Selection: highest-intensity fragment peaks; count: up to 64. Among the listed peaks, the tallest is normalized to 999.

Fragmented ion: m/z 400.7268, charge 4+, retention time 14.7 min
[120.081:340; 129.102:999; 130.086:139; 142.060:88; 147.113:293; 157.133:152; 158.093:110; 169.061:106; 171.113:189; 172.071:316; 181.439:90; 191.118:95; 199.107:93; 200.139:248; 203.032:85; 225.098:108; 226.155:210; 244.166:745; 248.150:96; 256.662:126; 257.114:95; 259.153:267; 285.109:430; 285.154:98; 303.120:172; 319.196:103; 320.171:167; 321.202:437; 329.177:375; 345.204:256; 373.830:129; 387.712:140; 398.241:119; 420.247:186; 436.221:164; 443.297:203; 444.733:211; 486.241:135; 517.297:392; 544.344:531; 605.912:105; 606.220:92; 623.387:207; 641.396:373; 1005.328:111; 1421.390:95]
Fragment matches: y1 +K 147.113, y2 +P 244.166, y4 +AK 443.297, y5 +T 544.344, y6 +P 641.396, y6^2 321.202, b2^2 +KK 129.102, b7^2 387.712, b8^2 +N 444.733, y1-17 130.086, y2-18 226.155, y6-18 623.387, b8-17^2 436.221, int LG 171.113, int GN 172.071, int PT 199.107, int AK 200.139, int LGN 285.154, int PTAK 398.241
Peptide: KKM(ox)EALGNAPTAKPK (0.99)
Calculated mass: 1598.8814 Da
Precursor mass error: -2.1 ppm
Matched intensity: 56%
Observed mass: 1598.878 Da

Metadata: Organism of origin: Marchantia polymorpha. The protease here was trypsin. Fragmentation by HCD; spectra measured on Orbitrap Exploris 480.